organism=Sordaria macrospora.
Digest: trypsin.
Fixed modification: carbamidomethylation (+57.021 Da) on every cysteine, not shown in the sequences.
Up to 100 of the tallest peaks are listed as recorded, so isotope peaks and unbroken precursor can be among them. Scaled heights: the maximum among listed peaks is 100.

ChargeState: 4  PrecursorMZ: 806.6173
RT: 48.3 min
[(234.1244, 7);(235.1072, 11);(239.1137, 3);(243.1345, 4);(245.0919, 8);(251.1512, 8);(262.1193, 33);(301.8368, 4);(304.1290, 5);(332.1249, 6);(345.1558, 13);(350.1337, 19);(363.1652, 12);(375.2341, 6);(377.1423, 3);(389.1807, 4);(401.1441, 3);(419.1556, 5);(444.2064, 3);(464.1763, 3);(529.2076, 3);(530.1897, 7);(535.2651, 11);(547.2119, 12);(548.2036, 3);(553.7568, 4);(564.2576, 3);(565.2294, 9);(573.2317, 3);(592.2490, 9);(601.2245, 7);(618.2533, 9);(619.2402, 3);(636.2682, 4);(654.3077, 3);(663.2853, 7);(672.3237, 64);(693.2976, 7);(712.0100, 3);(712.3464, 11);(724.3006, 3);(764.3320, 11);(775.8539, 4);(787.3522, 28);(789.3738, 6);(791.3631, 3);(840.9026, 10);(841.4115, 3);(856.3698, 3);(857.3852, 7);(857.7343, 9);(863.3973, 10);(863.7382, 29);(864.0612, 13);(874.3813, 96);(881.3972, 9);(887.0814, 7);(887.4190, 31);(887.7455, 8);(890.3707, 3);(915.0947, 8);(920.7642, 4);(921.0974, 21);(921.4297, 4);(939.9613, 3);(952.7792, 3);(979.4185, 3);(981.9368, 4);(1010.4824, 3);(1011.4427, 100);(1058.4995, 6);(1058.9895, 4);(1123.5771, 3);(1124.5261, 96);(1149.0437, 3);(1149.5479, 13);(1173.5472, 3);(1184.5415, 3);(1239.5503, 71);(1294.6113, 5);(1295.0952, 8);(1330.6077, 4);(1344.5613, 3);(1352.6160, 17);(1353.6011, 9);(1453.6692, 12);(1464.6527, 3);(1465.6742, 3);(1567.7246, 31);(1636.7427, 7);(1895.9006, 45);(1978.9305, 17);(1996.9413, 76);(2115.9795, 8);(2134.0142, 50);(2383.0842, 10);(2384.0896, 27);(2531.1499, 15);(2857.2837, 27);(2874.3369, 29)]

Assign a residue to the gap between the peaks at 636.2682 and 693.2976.
The interval measures 57.0294 and matches glycine (G), residue mass 57.0215.

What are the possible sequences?
SDFNTAGFSYHTSQLNTIDLHSDHCTVR (confidence 0.99)

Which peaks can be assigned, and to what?
234.1244 internal FN-CO | 235.1072 internal FS | 239.1137 internal HT | 251.1512 internal LH | 262.1193 internal FN | 332.1249 b3-H2O | 345.1558 internal FNT-H2O | 350.1337 b3 | 363.1652 internal FNT | 375.2341 y3 | 377.1423 internal DFN | 444.2064 internal NTID | 464.1763 b4 | 535.2651 y4 | 547.2119 b5-H2O | 548.2036 b5-NH3 | 553.7568 y9-H2O^2+ | 565.2294 b5 | 618.2533 b6-H2O | 619.2402 b6-NH3 | 636.2682 b6 | 654.3077 y5-H2O | 672.3237 y5 | 693.2976 b7 | 712.0100 y18^3+ | 775.8539 y13-NH3^2+ | 787.3522 y6 | 840.9026 y14^2+ | 841.4115 y14^2+ 13C | 856.3698 y7-H2O | 863.3973 y22^3+ | 863.7382 y22^3+ 13C | 874.3813 y7 | 887.0814 y23^3+ | 920.7642 y24^3+ | 1011.4427 y8 | 1058.4995 y18-H2O^2+ | 1124.5261 y9 | 1149.0437 y19^2+ | 1239.5503 y10 | 1294.6113 y22^2+ | 1352.6160 y11 | 1453.6692 y12 | 1567.7246 y13 | 1895.9006 y16 | 1978.9305 y17-H2O | 1996.9413 y17 | 2115.9795 y18-H2O | 2134.0142 y18 | 2384.0896 y20 | 2531.1499 y21 | 2857.2837 y25-NH3 | 2874.3369 y25

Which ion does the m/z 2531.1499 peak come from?
m/z 2531.1499 represents y21, namely the last 21 residues (FSYHTSQLNTIDLHSDHCTVR), charge 1+.

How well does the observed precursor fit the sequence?
Theoretical m/z = 806.6179, thus error = -0.7 ppm.